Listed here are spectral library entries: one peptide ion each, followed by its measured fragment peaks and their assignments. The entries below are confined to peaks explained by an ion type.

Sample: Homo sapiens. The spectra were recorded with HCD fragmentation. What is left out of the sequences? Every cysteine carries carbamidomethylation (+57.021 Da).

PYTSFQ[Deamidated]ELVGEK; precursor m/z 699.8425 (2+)
102.06;56 imm E
120.08;126 imm F
129.10;189 y1-H2O
130.09;125 y1-NH3
136.08;289 imm Y
147.11;213 y1
233.13;1000 a2
243.13;60 int(EL)
261.12;433 b2
333.18;259 y3
362.17;138 b3
432.25;128 y4
545.33;97 y5
674.37;59 y6
690.84;152 p-H2O++
803.42;82 y7
950.49;131 y8
1037.51;231 y9
1138.56;563 y10
1301.62;188 y11
Estimated confidence: firm